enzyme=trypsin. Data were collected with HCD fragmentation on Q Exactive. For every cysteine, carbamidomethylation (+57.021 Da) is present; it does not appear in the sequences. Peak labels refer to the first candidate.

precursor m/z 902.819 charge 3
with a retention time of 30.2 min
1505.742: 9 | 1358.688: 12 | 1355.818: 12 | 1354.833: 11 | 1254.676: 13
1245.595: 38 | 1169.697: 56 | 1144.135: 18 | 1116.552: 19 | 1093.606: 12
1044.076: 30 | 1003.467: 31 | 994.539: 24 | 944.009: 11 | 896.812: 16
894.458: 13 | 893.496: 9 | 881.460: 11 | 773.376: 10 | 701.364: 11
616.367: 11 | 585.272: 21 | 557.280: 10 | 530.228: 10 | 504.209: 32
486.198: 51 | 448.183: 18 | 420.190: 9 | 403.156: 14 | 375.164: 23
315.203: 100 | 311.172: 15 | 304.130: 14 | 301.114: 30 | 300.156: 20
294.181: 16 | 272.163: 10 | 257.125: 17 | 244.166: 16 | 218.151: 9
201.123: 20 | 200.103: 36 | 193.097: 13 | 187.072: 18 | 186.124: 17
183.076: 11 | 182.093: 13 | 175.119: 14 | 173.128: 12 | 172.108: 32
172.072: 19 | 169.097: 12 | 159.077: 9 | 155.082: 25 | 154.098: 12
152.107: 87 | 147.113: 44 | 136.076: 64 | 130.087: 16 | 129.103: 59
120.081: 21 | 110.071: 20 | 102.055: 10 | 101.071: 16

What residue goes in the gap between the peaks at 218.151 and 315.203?
That is a gap of 97.052, so it matches proline (P) (residue mass 97.053).

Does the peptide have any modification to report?
Yes. To be listed: crotonylation on K19.

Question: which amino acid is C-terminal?
Lysine (K).

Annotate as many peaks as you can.
a1 = 101.071; E immonium = 102.055; F immonium = 120.081; y1-H2O = 129.103; y1-NH3 = 130.087; Y immonium = 136.076; y1 = 147.113; internal PA = 169.097; a2 = 172.108; b2-H2O = 182.093; b2-NH3 = 183.076; internal GK = 186.124; b2 = 200.103; y2-NH3 = 201.123; y2 = 218.151; b3 = 257.125; y3 = 315.203; b4-NH3 = 403.156; b4 = 420.190; b5-NH3 = 504.209; y6 = 616.367; b7-H2O = 701.364; y16^2 = 893.496; parent-H2O^3 = 896.812; y17^2 = 944.009; y18^2 = 994.539; y19^2 = 1044.076; y20^2 = 1093.606; y21^2 = 1144.135; y10 = 1169.697

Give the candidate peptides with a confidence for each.
#1 QAGYTVVTTSSEQGKPLFK(cr)TSLPAK (98%)

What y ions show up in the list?
y1, y2, y3, y6, y10, y16, y17, y18, y19, y20 and y21.

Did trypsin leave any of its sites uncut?
No site was missed.

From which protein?
Uncharacterized tRNA/rRNA methyltransferase YfiF (yfiF, P0AGJ6), residues 267 to 291.